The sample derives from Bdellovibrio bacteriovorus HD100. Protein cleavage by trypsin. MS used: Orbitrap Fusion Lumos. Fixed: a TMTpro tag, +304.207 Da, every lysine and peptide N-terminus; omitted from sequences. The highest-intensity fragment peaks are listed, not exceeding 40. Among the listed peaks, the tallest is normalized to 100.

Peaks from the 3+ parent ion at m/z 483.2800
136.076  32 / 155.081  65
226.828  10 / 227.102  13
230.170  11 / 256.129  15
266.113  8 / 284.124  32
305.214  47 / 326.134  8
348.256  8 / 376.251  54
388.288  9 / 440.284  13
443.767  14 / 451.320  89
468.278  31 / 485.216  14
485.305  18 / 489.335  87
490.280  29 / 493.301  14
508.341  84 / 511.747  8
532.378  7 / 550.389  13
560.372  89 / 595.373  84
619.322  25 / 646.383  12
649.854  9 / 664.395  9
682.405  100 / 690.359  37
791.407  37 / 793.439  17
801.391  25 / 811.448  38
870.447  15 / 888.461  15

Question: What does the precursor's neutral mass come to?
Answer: Result 1446.818 Da; calc: (m/z − 1.00728) × 3.

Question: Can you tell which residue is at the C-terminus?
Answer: Arginine, R.

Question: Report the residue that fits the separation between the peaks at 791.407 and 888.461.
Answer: The two peaks differ by 97.054; this matches proline (P), residue mass 97.053.

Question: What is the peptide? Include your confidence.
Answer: ALAPTAEALMR
Confidence in the match: near certain
Not ruled out: -

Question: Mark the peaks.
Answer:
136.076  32 [?] / 155.081  65 [?]
226.828  10 [?] / 227.102  13 [?]
230.170  11 [?] / 256.129  15 [?]
266.113  8 [?] / 284.124  32 [?]
305.214  47 [intact tag] / 326.134  8 [?]
348.256  8 [a1] / 376.251  54 [b1]
388.288  9 [?] / 440.284  13 [?]
443.767  14 [?] / 451.320  89 [?]
468.278  31 [?] / 485.216  14 [?]
485.305  18 [?] / 489.335  87 [b2]
490.280  29 [y4] / 493.301  14 [?]
508.341  84 [?] / 511.747  8 [?]
532.378  7 [a3] / 550.389  13 [?]
560.372  89 [b3] / 595.373  84 [?]
619.322  25 [y5] / 646.383  12 [?]
649.854  9 [?] / 664.395  9 [?]
682.405  100 [?] / 690.359  37 [y6]
791.407  37 [y7] / 793.439  17 [?]
801.391  25 [?] / 811.448  38 [?]
870.447  15 [y8-H2O] / 888.461  15 [y8]

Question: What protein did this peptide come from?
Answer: YchJ-like middle NTF2-like domain-containing protein (Bd1316, Q6MNE2), residues 23 to 33.